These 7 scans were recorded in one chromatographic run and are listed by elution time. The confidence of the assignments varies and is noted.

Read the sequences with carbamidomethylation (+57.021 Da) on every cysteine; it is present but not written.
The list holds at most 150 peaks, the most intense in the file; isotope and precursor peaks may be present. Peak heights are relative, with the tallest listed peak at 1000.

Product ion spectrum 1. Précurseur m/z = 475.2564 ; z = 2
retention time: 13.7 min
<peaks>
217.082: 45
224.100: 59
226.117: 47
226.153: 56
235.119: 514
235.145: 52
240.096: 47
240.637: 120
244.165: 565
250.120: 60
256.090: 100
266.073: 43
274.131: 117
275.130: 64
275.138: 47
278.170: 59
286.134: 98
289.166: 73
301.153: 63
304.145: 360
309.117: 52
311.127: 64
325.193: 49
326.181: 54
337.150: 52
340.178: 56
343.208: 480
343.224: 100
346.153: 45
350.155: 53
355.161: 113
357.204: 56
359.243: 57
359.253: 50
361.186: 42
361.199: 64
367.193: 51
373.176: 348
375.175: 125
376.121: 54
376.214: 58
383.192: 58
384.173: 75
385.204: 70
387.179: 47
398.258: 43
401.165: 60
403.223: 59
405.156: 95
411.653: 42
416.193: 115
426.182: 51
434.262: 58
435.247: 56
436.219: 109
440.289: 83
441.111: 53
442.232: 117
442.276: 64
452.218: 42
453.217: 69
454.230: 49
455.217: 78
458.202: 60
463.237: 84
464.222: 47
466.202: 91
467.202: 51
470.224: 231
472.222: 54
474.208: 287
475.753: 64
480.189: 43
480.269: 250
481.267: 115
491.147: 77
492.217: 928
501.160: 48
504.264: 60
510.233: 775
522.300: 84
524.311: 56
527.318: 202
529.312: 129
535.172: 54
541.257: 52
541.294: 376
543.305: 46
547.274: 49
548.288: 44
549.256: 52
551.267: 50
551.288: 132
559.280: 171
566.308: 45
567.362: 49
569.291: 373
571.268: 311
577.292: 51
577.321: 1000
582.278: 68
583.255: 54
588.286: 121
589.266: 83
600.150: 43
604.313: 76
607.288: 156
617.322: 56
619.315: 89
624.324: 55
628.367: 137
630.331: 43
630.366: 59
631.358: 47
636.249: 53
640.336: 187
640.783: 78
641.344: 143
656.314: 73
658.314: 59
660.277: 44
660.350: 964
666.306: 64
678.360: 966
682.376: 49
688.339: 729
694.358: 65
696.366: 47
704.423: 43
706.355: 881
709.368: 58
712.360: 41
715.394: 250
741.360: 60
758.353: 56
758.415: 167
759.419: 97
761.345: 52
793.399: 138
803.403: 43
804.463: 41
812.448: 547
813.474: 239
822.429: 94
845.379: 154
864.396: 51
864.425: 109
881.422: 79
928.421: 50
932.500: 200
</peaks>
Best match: HPSTSPVPK - firm
Assigned peaks: 244.165 y2, 440.289 y4, 527.318 y5, 628.367 y6, 715.394 y7, 812.448 y8, 235.119 b2, 510.233 b5, 607.288 b6, 304.145 b6++, 706.355 b7, 803.403 b8, 226.153 y2-H2O, 492.217 b5-H2O, 589.266 b6-H2O, 688.339 b7-H2O, 678.360 a7, 470.224 internal PSTSP, 569.291 internal PSTSPV

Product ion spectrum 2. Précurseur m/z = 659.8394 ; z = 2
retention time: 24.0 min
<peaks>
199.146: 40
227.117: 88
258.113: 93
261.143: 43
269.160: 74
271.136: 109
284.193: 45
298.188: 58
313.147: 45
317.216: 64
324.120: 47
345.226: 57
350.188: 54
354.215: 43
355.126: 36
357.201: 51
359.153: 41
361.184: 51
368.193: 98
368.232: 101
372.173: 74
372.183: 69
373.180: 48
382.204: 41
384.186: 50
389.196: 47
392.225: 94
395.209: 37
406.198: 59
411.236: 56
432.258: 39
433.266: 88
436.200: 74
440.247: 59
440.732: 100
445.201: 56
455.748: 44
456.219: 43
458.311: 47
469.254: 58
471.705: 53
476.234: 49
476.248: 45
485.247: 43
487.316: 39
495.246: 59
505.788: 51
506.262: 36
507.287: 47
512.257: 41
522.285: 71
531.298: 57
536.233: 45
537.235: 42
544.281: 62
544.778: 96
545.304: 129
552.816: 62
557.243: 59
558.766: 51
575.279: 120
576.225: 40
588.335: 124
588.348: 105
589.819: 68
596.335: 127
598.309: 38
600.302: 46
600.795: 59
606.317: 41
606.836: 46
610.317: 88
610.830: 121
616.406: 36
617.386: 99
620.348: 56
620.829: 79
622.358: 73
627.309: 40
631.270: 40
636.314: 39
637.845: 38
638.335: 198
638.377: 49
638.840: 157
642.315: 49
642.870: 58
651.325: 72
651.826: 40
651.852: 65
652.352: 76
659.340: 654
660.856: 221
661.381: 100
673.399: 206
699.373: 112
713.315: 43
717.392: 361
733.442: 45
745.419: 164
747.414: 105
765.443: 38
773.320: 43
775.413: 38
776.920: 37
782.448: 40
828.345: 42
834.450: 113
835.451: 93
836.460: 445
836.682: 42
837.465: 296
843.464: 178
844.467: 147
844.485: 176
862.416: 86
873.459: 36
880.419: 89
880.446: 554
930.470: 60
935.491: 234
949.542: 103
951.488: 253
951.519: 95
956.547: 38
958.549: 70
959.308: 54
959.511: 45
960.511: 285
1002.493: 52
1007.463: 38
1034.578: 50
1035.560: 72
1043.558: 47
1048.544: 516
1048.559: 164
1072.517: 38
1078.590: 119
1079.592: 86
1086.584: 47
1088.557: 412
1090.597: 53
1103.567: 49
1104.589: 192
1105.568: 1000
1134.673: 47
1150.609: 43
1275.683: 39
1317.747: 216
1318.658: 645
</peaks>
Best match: (carb)-GIGPAYEDKVAR - good
Assigned peaks: 345.226 y3, 588.348 y5, 717.392 y6, 880.446 y7, 440.732 y7++, 951.488 y8, 476.248 y8++, 1048.544 y9, 1105.568 y10, 271.136 b3, 368.193 b4, 699.373 y6-H2O, 544.281 y10-H2O++, 544.778 y10-NH3++, 350.188 b4-H2O, 828.345 b8-H2O, 651.325 precursor-NH3++, 536.233 internal YEDK, 651.826 precursor-NH3++ isotope

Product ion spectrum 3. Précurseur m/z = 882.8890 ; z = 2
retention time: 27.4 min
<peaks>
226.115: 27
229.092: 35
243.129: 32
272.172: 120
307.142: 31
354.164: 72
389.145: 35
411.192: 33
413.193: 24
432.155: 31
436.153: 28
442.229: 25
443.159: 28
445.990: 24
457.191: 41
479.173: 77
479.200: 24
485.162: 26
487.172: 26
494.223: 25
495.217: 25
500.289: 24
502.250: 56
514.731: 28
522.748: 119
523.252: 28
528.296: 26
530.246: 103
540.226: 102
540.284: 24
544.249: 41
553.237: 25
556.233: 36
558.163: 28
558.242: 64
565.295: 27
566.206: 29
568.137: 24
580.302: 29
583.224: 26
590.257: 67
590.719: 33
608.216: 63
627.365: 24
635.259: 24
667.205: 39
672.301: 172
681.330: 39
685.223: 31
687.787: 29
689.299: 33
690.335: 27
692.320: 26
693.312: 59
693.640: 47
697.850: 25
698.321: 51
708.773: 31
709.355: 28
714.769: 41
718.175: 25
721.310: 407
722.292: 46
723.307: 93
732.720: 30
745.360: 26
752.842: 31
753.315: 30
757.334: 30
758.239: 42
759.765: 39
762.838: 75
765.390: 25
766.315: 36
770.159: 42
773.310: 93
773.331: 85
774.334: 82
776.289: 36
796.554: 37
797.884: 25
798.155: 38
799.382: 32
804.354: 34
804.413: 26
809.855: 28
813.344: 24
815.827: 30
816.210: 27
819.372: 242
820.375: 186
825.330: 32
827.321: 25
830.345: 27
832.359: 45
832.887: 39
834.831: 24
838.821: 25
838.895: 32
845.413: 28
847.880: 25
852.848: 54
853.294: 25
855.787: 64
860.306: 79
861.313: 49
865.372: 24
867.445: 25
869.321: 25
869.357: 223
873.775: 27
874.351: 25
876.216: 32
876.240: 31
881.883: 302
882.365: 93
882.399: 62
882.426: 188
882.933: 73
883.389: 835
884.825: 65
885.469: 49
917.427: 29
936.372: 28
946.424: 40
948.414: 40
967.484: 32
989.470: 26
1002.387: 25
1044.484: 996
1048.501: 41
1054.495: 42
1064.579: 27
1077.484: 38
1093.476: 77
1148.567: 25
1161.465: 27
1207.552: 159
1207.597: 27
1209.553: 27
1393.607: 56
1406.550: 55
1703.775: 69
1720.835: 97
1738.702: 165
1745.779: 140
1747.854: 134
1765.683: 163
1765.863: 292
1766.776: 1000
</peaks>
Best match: EIEGEYPQFGNNDPR - fair
Assigned peaks: 272.172 y2, 672.301 y6, 819.372 y7, 1044.484 y9, 522.748 y9++, 1207.552 y10, 1393.607 y12, 558.242 b5, 721.310 b6, 946.424 b8, 1093.476 b9, 752.842 y13-H2O++, 753.315 y13-NH3++, 809.855 y14-NH3++, 354.164 b3-H2O, 411.192 b4-H2O, 540.226 b5-H2O, 530.246 a5, 693.312 a6, 544.249 internal PQFGN, 523.252 y9++ isotope, 820.375 y7 isotope

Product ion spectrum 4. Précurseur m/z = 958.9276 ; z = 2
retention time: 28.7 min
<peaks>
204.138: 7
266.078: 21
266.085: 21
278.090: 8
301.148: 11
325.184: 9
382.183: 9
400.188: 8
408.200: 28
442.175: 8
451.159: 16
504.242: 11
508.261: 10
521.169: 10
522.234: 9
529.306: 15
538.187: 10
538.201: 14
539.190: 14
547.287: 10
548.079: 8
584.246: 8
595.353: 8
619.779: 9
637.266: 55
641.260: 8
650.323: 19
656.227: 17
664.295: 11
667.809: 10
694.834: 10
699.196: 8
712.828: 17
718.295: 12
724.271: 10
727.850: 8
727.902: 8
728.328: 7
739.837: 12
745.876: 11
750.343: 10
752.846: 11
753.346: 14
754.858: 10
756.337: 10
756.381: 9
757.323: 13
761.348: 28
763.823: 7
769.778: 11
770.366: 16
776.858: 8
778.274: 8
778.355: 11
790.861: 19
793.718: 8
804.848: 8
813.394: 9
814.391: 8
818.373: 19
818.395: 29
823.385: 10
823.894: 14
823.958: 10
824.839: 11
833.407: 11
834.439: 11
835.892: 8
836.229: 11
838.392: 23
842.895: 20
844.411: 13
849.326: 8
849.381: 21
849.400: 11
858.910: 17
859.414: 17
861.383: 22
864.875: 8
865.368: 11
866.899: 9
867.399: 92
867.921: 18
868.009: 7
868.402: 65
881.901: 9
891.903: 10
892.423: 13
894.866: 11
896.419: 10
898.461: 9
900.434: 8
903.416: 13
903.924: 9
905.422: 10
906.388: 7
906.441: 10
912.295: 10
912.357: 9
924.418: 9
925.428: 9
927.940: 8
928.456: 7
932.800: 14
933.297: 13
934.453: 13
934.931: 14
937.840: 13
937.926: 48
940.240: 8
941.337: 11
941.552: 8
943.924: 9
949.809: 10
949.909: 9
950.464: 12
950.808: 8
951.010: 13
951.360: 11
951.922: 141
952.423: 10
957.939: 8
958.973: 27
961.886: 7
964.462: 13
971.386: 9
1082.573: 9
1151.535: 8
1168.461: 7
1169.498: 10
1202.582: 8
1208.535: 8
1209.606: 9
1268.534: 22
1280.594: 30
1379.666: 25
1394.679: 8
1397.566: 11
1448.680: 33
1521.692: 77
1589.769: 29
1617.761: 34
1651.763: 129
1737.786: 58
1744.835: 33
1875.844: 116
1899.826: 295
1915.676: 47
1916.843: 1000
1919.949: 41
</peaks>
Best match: GANFDKYAGQDIVSNASC - good
Assigned peaks: 266.078 y2, 451.159 y4, 538.187 y5, 637.266 y6, 750.343 y7, 865.368 y8, 867.399 b8, 924.418 b9, 584.246 b11++, 1280.594 b12, 1379.666 b13, 790.861 b15++, 1651.763 b16, 521.169 y5-NH3, 778.355 b7-H2O, 849.381 b8-H2O, 1448.680 b14-H2O, 861.383 b17-NH3++, 896.419 a9, 949.909 precursor-H2O++, 1916.843 precursor, 868.402 b8 isotope, 925.428 b9 isotope

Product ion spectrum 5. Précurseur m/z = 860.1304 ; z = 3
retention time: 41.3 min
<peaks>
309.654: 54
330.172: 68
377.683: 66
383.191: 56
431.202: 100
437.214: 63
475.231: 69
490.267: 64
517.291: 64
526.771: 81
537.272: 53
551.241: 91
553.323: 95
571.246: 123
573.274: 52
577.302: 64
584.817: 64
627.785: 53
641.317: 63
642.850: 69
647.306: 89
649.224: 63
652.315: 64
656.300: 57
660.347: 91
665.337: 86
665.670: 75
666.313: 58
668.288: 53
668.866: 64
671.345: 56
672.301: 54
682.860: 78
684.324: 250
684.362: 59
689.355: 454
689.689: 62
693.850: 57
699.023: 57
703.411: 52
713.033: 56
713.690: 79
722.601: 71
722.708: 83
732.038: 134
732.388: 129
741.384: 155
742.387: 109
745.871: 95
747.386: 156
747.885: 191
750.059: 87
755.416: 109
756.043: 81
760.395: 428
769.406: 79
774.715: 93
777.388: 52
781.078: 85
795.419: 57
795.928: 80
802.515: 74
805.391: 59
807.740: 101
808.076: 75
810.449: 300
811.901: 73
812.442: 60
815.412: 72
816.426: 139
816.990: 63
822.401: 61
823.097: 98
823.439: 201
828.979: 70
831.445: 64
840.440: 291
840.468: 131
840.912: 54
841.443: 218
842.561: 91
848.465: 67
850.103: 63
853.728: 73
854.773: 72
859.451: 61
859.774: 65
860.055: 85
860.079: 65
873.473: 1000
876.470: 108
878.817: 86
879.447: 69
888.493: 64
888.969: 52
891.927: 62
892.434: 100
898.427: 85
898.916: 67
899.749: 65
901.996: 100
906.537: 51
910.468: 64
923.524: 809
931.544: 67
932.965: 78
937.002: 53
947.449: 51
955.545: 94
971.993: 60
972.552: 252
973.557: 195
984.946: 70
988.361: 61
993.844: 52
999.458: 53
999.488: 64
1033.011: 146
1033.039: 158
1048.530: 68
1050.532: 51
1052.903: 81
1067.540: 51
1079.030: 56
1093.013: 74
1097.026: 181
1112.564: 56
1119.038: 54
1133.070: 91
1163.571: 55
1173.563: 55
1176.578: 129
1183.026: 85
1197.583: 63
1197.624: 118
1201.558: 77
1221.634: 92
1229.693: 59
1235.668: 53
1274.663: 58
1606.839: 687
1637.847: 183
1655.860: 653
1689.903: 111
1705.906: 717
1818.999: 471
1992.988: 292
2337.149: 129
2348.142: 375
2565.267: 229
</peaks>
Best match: EGTRPAVVIPTNEELVIAQDASRL - good
Assigned peaks: 689.355 y6, 760.395 y7, 873.473 y8, 972.552 y9, 1655.860 y15, 810.449 b8, 923.524 b9, 1235.668 b12, 682.860 b13++, 747.386 b14++, 1606.839 b15, 1705.906 b16, 1818.999 b17, 671.345 y6-H2O, 1197.624 y11-NH3, 1637.847 y15-H2O, 876.470 y16-NH3++, 795.419 b15-NH3++, 937.002 b18-NH3++, 747.885 b14++ isotope, 795.928 b15-NH3++ isotope, 973.557 y9 isotope

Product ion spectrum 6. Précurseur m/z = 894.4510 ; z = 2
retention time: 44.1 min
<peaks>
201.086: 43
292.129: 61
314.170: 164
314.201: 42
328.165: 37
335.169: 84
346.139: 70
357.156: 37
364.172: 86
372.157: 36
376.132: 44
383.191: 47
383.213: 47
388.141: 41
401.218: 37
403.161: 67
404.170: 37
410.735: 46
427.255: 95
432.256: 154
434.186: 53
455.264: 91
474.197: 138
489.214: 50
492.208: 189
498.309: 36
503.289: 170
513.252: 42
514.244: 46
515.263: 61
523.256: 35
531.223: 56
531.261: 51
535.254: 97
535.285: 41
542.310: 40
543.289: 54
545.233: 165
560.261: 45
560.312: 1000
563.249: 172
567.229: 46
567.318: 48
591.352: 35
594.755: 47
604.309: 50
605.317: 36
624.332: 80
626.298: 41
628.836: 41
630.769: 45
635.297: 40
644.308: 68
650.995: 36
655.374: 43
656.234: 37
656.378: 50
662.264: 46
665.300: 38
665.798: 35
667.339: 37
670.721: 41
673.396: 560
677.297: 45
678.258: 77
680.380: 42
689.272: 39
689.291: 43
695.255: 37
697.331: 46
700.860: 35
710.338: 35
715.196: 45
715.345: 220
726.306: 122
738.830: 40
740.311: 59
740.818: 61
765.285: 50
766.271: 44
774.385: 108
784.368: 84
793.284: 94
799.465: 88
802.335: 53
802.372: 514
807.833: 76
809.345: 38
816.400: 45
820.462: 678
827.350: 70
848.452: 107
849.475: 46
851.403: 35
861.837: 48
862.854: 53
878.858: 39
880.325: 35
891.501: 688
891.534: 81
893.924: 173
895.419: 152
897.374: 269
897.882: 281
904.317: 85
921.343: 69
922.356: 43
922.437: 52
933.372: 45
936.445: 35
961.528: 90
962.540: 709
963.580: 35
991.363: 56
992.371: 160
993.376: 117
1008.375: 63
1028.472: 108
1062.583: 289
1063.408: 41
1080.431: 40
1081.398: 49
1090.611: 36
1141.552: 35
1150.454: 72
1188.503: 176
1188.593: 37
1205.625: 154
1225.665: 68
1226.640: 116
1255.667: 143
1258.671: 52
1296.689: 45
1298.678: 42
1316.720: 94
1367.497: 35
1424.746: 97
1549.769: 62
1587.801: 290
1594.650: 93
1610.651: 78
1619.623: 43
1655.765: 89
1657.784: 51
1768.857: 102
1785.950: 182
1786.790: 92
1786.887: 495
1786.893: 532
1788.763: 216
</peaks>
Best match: EAYGAAYTLQEMLTVK - good
Assigned peaks: 591.352 y5, 848.452 y7, 961.528 y8, 1062.583 y9, 1225.665 y10, 1296.689 y11, 1424.746 y13, 1587.801 y14, 201.086 b2, 492.208 b5, 563.249 b6, 726.306 b7, 827.350 b8, 346.139 b3-H2O, 403.161 b4-H2O, 474.197 b5-H2O, 545.233 b6-H2O, 809.345 b8-H2O, 922.437 b9-H2O

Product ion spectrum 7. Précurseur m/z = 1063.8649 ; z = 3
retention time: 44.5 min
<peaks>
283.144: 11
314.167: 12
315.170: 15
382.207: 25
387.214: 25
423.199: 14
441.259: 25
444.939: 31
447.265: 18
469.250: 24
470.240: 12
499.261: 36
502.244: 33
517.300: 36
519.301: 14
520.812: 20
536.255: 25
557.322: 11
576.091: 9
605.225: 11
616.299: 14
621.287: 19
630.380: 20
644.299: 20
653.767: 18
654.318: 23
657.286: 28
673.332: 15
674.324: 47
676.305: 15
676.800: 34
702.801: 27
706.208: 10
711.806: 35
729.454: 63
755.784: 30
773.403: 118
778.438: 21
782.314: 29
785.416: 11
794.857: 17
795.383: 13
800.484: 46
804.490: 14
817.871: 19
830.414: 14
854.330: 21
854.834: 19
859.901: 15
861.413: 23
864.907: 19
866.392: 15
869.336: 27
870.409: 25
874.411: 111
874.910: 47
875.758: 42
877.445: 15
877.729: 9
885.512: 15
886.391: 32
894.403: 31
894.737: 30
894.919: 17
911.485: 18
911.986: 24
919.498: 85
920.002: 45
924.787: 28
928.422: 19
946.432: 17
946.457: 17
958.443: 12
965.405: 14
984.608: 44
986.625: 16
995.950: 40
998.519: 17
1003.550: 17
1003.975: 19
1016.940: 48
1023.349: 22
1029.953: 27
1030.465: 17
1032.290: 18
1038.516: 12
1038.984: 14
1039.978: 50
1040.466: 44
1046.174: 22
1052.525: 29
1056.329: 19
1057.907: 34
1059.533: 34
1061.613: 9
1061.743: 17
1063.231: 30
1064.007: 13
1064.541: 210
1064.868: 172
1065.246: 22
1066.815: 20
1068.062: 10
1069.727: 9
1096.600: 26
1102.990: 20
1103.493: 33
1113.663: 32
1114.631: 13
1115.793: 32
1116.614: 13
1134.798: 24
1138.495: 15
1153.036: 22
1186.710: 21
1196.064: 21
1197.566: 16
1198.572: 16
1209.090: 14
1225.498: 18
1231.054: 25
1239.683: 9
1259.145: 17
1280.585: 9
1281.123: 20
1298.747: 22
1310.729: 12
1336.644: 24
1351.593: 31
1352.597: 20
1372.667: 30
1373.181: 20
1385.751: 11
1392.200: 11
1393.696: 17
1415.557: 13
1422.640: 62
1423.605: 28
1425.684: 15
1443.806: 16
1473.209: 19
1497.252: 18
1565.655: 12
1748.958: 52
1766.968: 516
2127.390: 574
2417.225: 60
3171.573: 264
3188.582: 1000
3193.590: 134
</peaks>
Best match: AKGMNTAVGDEGGYAPNLGSNAEALAVIAEAVK at M+1 - tentative; alternatively AKGMNTAVGDEGGYAPN(deam)LGSNAEALAVIAEAVK - speculative
Assigned peaks, assuming the first: 517.300 y5, 630.380 y6, 729.454 y7, 800.484 y8, 984.608 y10, 1113.663 y11, 557.322 y11++, 1298.747 y13, 1385.751 y14, 778.438 y16++, 1766.968 y18, 919.498 y19++, 502.244 b5, 674.324 b7, 773.403 b8, 830.414 b9, 1351.593 b14, 676.305 b14++, 1422.640 b15, 711.806 b15++, 1102.990 b23++, 1138.495 b24++, 1336.644 b28++, 1748.958 y18-H2O, 1392.200 y29-H2O++, 928.422 b10-NH3, 702.801 b15-H2O++, 864.907 b18-H2O++, 1029.953 b22-NH3++, 3188.582 precursor, 382.207 internal PNLG, 920.002 y19++ isotope, 1103.493 b23++ isotope, 1352.597 b14 isotope

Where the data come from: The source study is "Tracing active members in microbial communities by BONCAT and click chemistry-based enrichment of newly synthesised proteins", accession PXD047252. Species listed for the study: Saccharomyces cerevisiae and Escherichia coli str. K-12 substr. W3110. Sample conditions: extract: newly synthesised protein eluate (amino acid-blocked streptavidin beads). Proteins were cut into peptides with trypsin. Mass spectrometer: Bruker Daltonics timsTOF series.